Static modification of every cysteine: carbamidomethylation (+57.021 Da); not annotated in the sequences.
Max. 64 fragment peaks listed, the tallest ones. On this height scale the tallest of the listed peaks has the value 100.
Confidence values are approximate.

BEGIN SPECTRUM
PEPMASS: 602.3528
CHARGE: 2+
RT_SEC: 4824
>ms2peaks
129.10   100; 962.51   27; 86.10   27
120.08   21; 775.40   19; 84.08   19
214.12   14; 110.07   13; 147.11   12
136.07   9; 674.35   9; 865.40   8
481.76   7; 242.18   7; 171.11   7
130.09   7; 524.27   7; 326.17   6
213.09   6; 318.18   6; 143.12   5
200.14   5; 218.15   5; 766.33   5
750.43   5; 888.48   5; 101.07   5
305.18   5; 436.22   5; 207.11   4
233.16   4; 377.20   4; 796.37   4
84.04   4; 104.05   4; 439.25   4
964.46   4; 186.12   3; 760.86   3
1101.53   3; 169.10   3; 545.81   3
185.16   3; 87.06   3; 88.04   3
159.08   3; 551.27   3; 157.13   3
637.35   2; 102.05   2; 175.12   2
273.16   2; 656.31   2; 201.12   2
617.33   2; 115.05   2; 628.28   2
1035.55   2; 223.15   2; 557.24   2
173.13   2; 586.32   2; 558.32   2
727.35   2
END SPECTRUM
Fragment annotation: 84.04 = immonium E-H2O | 84.08 = immonium K-NH3 | 86.10 = immonium L/I | 88.04 = immonium D | 102.05 = immonium E | 120.08 = immonium F | 129.10 = y(1)-H2O+ | 130.09 = y(1)-NH3+ | 147.11 = y(1)+ | 242.18 = b(2)+ | 326.17 = internal PDL | 377.20 = y(3)+ | 439.25 = internal PDLL | 481.76 = y(8)++ | 524.27 = y(4)+ | 545.81 = y(9)++ | 586.32 = internal PDLLF | 637.35 = y(5)+ | 750.43 = y(6)+ | 962.51 = y(8)+
ID: LKPDLLFTEK (confidence 0.99)
PTMs: none
Molecular formula: C57H94N12O16
Monoisotopic mass: 1202.6911 Da
Backbone bonds with an ion: 7 of 9
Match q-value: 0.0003
Taxon: Sparus aurata
Measured neutral mass: 1202.691 Da
Order not shown by the fragments: P3-D4, T8-E9
Probable second peptide in the scan: GGVASGFQHVVTNDMSAK/3 at m/z 602.29, with 115.05 = b(2)+ | 214.12 = b(3)+ | 218.15 = y(2)+ | 305.18 = y(3)+ | 436.22 = y(4)+ | 766.33 = y(7)+ | 1101.53 = y(10)+

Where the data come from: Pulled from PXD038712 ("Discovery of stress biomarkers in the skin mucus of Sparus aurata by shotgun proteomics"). The biological material was derived from Sparus aurata. Experimental condition: material: skin mucus; treatment: hypoxia. The protein sample was treated with trypsin for digestion. Measured on Q Exactive.